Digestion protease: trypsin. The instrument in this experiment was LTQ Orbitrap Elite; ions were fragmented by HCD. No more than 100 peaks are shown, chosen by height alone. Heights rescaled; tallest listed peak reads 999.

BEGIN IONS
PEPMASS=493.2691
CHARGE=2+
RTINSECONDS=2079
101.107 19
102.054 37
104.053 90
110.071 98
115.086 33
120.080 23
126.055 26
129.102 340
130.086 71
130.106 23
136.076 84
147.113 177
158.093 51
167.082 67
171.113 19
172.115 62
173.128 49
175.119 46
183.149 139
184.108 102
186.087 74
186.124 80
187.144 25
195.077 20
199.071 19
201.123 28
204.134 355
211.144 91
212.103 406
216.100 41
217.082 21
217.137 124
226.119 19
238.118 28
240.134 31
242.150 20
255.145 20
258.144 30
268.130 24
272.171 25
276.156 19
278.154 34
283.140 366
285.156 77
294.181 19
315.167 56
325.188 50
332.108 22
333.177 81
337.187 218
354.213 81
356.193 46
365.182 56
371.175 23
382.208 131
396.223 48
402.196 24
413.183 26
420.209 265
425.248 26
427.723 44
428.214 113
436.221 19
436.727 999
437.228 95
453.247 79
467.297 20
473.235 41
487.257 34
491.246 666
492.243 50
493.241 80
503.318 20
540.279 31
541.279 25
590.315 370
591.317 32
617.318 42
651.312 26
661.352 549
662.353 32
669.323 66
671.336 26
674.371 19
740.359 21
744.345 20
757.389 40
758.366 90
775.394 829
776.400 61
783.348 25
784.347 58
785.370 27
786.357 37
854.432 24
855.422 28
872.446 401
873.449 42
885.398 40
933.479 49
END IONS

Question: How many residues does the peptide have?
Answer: Number of residues: 10.

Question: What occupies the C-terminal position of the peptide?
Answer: It is lysine (K).

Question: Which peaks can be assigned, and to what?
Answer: 101.107: immonium K | 102.054: immonium E | 129.102: y1-H2O | 130.086: y1-NH3 | 130.106: y1-H2O isotope | 147.113: y1 | 158.093: internal NA-CO | 171.113: internal AV | 183.149: a2 | 184.108: internal PN-CO | 186.087: internal NA | 186.124: y2-H2O | 199.071: internal SE-H2O | 204.134: y2 | 211.144: b2 | 212.103: internal PN | 217.082: internal SE | 240.134: internal VAS-H2O | 242.150: internal AVA | 258.144: internal VAS | 283.140: internal PNA | 285.156: internal NAV | 315.167: y3-H2O | 325.188: b3 | 333.177: y3 | 356.193: internal NAVA | 382.208: internal PNAV | 396.223: b4 | 402.196: y4-H2O | 420.209: y4 | 427.723: y9-H2O 2+ | 428.214: y9-NH3 2+ | 436.727: y9 2+ | 437.228: y9 2+ isotope | 453.247: internal PNAVA | 473.235: y5-H2O | 491.246: y5 | 540.279: internal PNAVAS | 590.315: y6 | 591.317: y6 isotope | 661.352: y7 | 662.353: y7 isotope | 757.389: y8-H2O | 758.366: y8-NH3 | 775.394: y8 | 776.400: y8 isotope | 854.432: y9-H2O | 855.422: y9-NH3 | 872.446: y9 | 873.449: y9 isotope

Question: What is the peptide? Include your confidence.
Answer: {"IPNAVASEGK": 0.99}

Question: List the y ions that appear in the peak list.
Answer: y1, y2, y3, y4, y5, y6, y7, y8 and y9.

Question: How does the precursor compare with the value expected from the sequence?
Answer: From the calculated m/z, 493.2693, an error of -0.4 ppm follows.